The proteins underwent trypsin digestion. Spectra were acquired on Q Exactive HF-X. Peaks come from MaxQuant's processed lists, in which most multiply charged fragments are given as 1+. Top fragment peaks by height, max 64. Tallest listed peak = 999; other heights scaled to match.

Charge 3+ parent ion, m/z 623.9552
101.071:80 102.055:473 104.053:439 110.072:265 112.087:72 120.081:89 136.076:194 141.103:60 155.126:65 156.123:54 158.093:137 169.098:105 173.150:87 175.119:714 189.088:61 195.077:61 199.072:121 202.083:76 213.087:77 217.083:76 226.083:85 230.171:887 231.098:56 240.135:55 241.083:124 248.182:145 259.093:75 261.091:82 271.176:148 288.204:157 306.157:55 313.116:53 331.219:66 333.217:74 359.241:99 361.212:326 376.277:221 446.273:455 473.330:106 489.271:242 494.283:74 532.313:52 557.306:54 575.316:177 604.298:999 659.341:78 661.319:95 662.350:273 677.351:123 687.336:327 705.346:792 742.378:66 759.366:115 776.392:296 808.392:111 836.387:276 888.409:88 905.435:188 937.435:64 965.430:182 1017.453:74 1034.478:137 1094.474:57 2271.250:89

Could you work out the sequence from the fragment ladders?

Precursor (3+) at m/z 623.9552: neutral mass 1868.844 Da.

y series, C-terminal residue first, counted from water plus a proton (19.018):
y1 175.119: +156.101 = R
y2 288.204: +113.085 = L/I
y3 359.241: +71.037 = A
y4 446.273: +87.032 = S
y5 575.316: +129.043 = E
y6 662.350: +87.034 = S
y7 776.392: +114.042 = N
y8 905.435: +129.043 = E
y9 1034.478: +129.043 = E
Mass difference, last y ion to MH+: 835.37 = a gap (residues unknown)

Series: b; read from: N-terminus; start: a proton (1.007):
b1 361.212: +360.205 = M with the terminal +229.16
b2 489.271: +128.059 = Q
b3 604.298: +115.027 = D
b4 705.346: +101.048 = T
b5 836.387: +131.041 = M
b6 965.430: +129.043 = E
b7 1094.474: +129.044 = E

The spectrum is assigned to (tmt)-MQDTMEENSESALR, calculated mass 1868.845 Da. Telling L from I takes more than these masses.

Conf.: secure
Fragment ions:
b3 604.298
whole tag 230.171
b4 705.346
y1 175.119
Imm-E 102.055
y4 446.273
Imm-M 104.053
b4-18 687.336
b1 361.212
y7 776.392
b5 836.387
y6 662.350
b2 489.271
y8 905.435
b6 965.430
y5 575.316
y2 288.204
y2-17 271.176
y1-17 158.093
y9 1034.478
int. EE-18 241.083
a4 677.351
int. DT-18 199.072
y7-17 759.366
a5 808.392
y3 359.241
y8-17 888.409
int. ME 261.091
Imm-Q 101.071
int. DT 217.083
int. NS 202.083
int. EE 259.093
a1 333.217
y9-17 1017.453
Imm-R-17 112.087
a6 937.435
int. DT-28 189.088
b7 1094.474
int. EE-28 231.098
y5-18 557.306